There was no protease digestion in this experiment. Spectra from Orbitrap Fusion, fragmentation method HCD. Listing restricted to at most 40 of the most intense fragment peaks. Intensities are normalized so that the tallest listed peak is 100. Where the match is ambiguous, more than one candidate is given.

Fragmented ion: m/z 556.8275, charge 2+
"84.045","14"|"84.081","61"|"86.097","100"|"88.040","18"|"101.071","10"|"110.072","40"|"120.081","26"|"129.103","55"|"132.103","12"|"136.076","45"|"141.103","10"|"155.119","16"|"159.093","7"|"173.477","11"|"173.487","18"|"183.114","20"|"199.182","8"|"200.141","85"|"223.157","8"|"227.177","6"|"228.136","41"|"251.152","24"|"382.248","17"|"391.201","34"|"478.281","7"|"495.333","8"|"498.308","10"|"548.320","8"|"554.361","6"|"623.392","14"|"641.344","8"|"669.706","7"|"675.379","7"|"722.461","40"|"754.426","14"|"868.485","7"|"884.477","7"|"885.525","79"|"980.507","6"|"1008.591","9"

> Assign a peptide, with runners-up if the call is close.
{"NLYVQIHLL": "99%"}

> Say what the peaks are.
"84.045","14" [Imm-Q-NH3]|"84.081","61" [?]|"86.097","100" [Imm-L/I]|"88.040","18" [?]|"101.071","10" [Imm-Q]|"110.072","40" [Imm-H]|"120.081","26" [?]|"129.103","55" [?]|"132.103","12" [y1]|"136.076","45" [Imm-Y]|"141.103","10" [?]|"155.119","16" [?]|"159.093","7" [?]|"173.477","11" [?]|"173.487","18" [?]|"183.114","20" [?]|"199.182","8" [?]|"200.141","85" [a2]|"223.157","8" [int(IH-CO)]|"227.177","6" [y2-H2O]|"228.136","41" [b2]|"251.152","24" [int(IH)]|"382.248","17" [y3]|"391.201","34" [b3]|"478.281","7" [int(VQIH)]|"495.333","8" [y4]|"498.308","10" [?]|"548.320","8" [p-NH3²⁺]|"554.361","6" [?]|"623.392","14" [y5]|"641.344","8" [?]|"669.706","7" [?]|"675.379","7" [?]|"722.461","40" [y6]|"754.426","14" [?]|"868.485","7" [?]|"884.477","7" [?]|"885.525","79" [y7]|"980.507","6" [?]|"1008.591","9" [?]

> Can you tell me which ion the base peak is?
The signal at m/z 86.097 corresponds to Imm-L/I, namely the immonium ion of leucine or isoleucine.